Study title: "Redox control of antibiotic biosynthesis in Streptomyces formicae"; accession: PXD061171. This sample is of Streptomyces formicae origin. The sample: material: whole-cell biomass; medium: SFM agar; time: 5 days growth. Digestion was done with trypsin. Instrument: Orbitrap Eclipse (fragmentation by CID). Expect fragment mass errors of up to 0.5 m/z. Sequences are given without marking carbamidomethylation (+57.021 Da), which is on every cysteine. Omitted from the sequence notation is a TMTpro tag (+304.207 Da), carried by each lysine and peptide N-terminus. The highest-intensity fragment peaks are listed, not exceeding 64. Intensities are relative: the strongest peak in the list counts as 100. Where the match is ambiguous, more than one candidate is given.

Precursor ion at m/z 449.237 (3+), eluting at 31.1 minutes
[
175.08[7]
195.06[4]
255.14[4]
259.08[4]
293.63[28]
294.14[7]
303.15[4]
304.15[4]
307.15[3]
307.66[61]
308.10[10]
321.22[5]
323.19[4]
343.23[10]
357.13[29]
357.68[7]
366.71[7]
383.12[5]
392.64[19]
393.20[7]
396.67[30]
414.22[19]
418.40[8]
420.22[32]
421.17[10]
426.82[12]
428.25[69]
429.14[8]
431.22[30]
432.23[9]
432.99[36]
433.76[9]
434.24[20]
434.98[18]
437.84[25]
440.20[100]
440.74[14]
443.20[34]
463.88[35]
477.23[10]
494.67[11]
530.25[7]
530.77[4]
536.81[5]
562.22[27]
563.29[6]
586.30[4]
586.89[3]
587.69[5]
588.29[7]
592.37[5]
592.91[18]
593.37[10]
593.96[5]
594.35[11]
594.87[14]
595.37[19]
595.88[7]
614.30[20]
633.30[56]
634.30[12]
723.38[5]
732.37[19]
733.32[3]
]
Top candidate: DGHVAQCVR
Posterior probability: 99%
Mods: only the fixed ones | Elemental formula: C49[13C]7H93N17[15N]2O17S | Calculated monoisotopic mass: 1344.6893 Da | Intensity explained: 39% | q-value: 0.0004 | Source protein: N-acetylmuramoyl-L-alanine amidase (KY5_0558, A0A291Q260) | Location: 101-109 | Organism: Streptomyces formicae | Residues the ladder does not order: none
Fragment assignments: 307.66 [b3^2+]; 633.30 [y5]; 463.88 [y8^2+]; 443.20 [p-18^3+]; 420.22 [b1]; 357.13 [b4^2+]; 562.22 [y4]; 614.30 [b3]; 434.24 [y3]; 392.64 [b5^2+]; 732.37 [y6]; 634.30 [y5 13C]; 477.23 [b2]; 421.17 [b1 13C]; 175.08 [y1]; 366.71 [y6^2+]; 563.29 [y4 13C]; 536.81 [b7^2+]; 733.32 [y6 13C]